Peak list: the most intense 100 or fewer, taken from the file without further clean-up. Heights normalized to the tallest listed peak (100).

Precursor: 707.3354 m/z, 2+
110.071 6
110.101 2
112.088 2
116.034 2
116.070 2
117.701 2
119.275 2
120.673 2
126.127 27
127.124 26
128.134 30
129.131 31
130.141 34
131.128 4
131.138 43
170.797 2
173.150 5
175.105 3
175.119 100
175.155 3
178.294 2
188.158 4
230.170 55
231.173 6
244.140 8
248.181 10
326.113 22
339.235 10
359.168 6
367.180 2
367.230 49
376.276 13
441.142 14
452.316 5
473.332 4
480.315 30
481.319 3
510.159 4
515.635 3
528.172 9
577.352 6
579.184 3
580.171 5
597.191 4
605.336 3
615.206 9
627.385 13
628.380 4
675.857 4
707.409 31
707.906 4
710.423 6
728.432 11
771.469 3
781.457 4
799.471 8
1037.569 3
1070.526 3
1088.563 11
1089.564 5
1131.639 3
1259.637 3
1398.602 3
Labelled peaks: 175.119 [y1 +R]; 326.113 [y2 +C[Trioxidation]]; 441.142 [y3 +D]; 528.172 [y4 +S]; 615.206 [y5 +S]; 367.230 [b1 +[TMT6plex]-H]; 480.315 [b2 +I]; 627.385 [b3 +F]; 728.432 [b4 +T]; 799.471 [b5 +A]; 1088.563 [b8 +SSD]; 510.159 [y4-H2O]; 597.191 [y5-H2O]; 710.423 [b4-H2O]; 781.457 [b5-H2O]; 339.235 [a1]; 452.316 [a2]; 771.469 [a5]; 110.071 [imm H]; 112.088 [imm R-NH3]; 230.170 [cleaved tag]; 126.127 [tag reporter]; 127.124 [tag reporter]; 128.134 [tag reporter]; 129.131 [tag reporter]; 130.141 [tag reporter]; 131.138 [tag reporter]; 231.173 [cleaved tag isotope]; 481.319 [b2 isotope]; 1089.564 [b8 isotope]
Candidates: {"[TMT6plex]-HIFTASSDC[Trioxidation]R": 0.90}
Modifications: a TMT 6/10/11-plex tag on the N-terminus and trioxidation on C9
Elemental formula: C55[13C]4H93N16[15N]O21S
Calculated mass: 1412.6557 Da
Mass error: +0.4 ppm
Cleavages seen: 9 of 9
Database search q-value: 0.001
Observed mass: 1412.656 Da

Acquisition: Organisms in this study: Homo sapiens and Mus musculus. The sample: method: TMT isobaric labelling, high pH reversed-phase fractionation, nanoLC-MS/MS DDA; fraction: fraction 11. Digestion: trypsin. For these spectra the fragmentation method was HCD.